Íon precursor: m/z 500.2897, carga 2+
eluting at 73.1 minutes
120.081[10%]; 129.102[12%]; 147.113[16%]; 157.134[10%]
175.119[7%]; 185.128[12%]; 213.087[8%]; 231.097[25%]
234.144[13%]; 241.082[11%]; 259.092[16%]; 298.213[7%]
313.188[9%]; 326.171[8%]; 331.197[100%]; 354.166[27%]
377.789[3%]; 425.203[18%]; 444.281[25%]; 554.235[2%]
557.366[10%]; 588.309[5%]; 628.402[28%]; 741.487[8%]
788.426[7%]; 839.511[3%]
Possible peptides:
1. EEIAIIPSK 99%
Molecular formula: C45H78N10O15 | Share of listed intensity explained: 87% | Bonds covered: 7 of 8 | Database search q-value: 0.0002 | Protein match: Small ribosomal subunit protein eS17 (RPS17, P08708) | Protein's organism: Homo sapiens | Neutral mass: 998.565 Da | Stretches of unproven order: none
Fragment annotation:
ion	m/z
y1	147.11
y2	234.14
y3	331.20
y4	444.28
y5	557.37
y6	628.40
y7	741.49
b2	259.09
y1-H2O	129.10
y3-H2O	313.19
b2-H2O	241.08
b3-H2O	354.17
b4-H2O	425.20
a2	231.10
int(IA-CO)	157.13
int(IA)	185.13
int(IAI)	298.21

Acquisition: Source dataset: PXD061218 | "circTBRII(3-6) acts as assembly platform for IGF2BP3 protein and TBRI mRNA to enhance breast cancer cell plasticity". Source organism: Homo sapiens. Conditions of this sample: strain: MDA-MB-231; material: cell lysate; extract: RNA pull-down with biotinylated antisense probe, on-bead tryptic digest. Cleaved with trypsin. Mass spectrometer Orbitrap Exploris 480, fragmentation HCD.